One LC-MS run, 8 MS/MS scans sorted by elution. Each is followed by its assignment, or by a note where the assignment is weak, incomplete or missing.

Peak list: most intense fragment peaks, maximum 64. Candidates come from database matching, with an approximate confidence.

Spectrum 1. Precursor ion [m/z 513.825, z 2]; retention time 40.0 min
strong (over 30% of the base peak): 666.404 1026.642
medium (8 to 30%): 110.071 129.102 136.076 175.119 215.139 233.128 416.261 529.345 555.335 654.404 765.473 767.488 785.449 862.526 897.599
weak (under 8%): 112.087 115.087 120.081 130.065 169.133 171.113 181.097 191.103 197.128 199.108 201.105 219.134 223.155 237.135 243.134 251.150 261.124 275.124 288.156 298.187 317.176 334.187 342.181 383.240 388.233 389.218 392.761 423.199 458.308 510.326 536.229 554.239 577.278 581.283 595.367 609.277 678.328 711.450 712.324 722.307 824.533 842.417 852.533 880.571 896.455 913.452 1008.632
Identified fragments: 1026.642: precursor+; 416.261: y4+; 654.404: y6-NH3+; 767.488: y7-NH3+; 215.139: a2+; 175.119: y1+; 897.599: y8+; 555.335: y5-NH3+; 243.134: b2+; 824.533: a8+; 880.571: y8-NH3+; 852.533: b8+; 112.087: R-NH3 immonium; 392.761: y7++
Likeliest peptide: ELLVRGALR
Est. probability: 0.85
Could also be: none found
Chemical formula: C45H83N15O12; Monoisotopic mass: 1025.6346 Da; Organism: Homo sapiens
Likely also present: YPVHLAVRA (2+, m/z 513.30): 261.124: b2+; 529.345: y5+; 666.404: y6+; 765.473: y7+; 862.526: y8+

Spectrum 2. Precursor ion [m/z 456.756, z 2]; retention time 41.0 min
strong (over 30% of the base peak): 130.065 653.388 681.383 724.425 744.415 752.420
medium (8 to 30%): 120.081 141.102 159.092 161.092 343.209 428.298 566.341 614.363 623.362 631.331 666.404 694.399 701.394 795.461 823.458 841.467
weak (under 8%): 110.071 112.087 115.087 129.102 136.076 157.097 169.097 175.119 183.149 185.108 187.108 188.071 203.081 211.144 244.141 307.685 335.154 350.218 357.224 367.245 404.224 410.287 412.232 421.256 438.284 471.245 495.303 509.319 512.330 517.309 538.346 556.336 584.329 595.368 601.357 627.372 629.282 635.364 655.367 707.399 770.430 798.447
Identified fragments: -
Likeliest peptide: no reliable match

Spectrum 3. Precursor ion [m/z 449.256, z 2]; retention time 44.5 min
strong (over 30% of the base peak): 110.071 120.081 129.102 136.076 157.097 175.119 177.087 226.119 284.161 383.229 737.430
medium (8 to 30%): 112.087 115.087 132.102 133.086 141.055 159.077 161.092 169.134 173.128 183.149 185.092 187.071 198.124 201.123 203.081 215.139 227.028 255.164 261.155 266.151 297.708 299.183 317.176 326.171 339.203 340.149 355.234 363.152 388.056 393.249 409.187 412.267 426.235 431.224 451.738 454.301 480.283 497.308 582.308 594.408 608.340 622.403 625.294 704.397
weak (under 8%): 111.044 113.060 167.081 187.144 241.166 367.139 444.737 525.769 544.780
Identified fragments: 383.229: b4+; 284.161: b3+; 177.087: y2+; 157.097: a2+; 608.340: b6+; 159.077: y2-H2O+; 355.234: a4+; 393.249: int PVVP; 426.235: int PQIS; 185.092: b2+; 339.203: int PQI; 266.151: b3-H2O+; 704.397: b7-NH3+; 480.283: b5+; 167.081: b2-H2O+
Likeliest peptide: SPVVPQISA
Est. probability: 0.95
Could also be: none found
Chemical formula: C40H68N10O13; Monoisotopic mass: 896.4967 Da; Organism: Homo sapiens

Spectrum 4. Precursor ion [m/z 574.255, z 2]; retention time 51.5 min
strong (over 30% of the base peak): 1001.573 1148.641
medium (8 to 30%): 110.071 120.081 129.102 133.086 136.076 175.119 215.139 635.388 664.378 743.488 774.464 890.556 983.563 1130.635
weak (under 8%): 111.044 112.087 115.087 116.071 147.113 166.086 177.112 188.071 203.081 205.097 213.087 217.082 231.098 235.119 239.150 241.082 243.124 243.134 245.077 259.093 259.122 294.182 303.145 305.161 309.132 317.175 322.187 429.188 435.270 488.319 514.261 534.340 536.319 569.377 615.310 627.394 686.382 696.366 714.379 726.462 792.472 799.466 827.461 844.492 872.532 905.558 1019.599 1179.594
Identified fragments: -
Likeliest peptide: no peptide assigned
Some peaks fit a peptide that may have been co-isolated: EEVRTVIRF (2+, m/z 574.82): 166.086: y1+; 259.093: b2+; 322.187: y2+; 435.270: y3+; 514.261: b4+; 534.340: y4+; 615.310: b5+; 635.388: y5+; 714.379: b6+; 827.461: b7+; 890.556: y7+; 983.563: b8+; 1019.599: y8+

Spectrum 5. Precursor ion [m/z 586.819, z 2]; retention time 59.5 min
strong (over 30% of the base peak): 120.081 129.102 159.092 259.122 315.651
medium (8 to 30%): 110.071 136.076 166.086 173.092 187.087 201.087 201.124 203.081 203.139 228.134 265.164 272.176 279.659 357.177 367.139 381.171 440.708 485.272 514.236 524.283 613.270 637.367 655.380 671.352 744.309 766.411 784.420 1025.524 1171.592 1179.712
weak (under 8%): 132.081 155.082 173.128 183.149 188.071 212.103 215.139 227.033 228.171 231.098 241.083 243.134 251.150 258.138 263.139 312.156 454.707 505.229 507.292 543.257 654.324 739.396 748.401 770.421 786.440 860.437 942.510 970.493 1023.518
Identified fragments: 159.092: W immonium; 766.411: b7-H2O+; 203.139: y2+; 784.420: b7+; 173.092: a2+; 485.272: int KNLE; 201.087: b2+; 637.367: b6-H2O+; 524.283: b5-H2O+; 655.380: b6+; 357.177: int NLE; 263.139: b5-NH3++; 942.510: a8+; 543.257: int NLEW; 970.493: b8+
Likeliest peptide: EAVKNLEWIA
Est. probability: 0.85
Could also be: none found
Chemical formula: C54H85N13O16; Monoisotopic mass: 1171.6237 Da; Organism: Homo sapiens

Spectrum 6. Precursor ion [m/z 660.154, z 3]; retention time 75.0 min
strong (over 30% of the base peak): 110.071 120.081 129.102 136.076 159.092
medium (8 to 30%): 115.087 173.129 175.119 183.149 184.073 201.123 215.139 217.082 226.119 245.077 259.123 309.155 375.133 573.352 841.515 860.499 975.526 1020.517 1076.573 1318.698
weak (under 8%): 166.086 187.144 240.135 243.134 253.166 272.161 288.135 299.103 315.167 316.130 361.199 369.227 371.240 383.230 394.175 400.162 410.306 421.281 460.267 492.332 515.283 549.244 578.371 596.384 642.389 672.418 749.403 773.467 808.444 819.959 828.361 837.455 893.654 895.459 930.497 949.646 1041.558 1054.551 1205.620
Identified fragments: -
Likeliest peptide: not identified

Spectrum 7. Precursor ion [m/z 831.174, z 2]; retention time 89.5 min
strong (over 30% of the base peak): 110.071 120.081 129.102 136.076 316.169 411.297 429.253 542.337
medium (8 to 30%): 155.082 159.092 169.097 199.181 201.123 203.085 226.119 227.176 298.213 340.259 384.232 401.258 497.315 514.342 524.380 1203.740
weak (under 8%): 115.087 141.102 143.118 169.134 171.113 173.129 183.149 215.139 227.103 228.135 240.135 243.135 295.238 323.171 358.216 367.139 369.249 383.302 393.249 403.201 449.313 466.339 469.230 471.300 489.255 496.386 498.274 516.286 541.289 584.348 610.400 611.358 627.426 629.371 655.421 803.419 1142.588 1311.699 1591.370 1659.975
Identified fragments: -
Likeliest peptide: no reliable match

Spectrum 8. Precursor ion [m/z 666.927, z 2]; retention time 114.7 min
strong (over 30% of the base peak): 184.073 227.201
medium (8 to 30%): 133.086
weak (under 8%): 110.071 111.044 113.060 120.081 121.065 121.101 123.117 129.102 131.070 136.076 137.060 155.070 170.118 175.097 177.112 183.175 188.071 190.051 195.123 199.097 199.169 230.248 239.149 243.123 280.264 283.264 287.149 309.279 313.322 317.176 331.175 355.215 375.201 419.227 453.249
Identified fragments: -
Likeliest peptide: unknown

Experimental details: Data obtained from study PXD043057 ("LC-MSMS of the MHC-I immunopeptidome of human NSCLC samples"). Species sampled: Homo sapiens. Experimental condition: material: lung tumor tissue; clinical group: non-small cell lung carcinoma; extract: MHC class I immunoprecipitation (W6/32), eluted peptides. Keep in mind that nobody digested this sample with a protease before measuring it. Recorded on orbitrap.